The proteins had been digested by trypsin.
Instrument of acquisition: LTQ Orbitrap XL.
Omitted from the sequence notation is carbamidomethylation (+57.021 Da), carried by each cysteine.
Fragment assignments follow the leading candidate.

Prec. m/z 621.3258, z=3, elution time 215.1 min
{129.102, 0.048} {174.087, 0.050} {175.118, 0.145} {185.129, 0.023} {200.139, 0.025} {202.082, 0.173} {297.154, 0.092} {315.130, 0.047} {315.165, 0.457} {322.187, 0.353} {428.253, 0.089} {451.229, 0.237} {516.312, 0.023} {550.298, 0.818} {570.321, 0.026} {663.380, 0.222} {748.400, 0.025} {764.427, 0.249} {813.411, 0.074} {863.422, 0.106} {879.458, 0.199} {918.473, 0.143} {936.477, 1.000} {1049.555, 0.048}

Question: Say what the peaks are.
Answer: {"175.118": "y1 +R", "322.187": "y2 +F", "451.229": "y3 +E", "550.298": "y4 +V", "663.380": "y5 +I", "764.427": "y6 +T", "879.458": "y7 +D", "936.477": "y8 +G", "1049.555": "y9 +I", "202.082": "b2 +NS", "315.165": "b3 +L", "428.253": "b4 +L", "570.321": "b6 +AA", "813.411": "b8 +EN", "918.473": "y8-H2O", "297.154": "b3-H2O", "174.087": "a2", "185.129": "internal LA", "315.130": "internal AEN"}

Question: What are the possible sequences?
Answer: NSLLAAENIGDTIVEFR (prob. 99%)

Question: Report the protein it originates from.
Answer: Protein translocase subunit SecA (secA, Q88N69), residues 664 to 680.

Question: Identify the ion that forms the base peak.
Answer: The annotation at m/z 936.477 is y8, which stands for the last 8 residues (GDTIVEFR), charge 1+.

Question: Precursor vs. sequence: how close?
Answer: The mass error is -1.4 ppm, as the calculated m/z is 621.3267.

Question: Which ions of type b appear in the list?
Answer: b2, b3, b4, b6 and b8.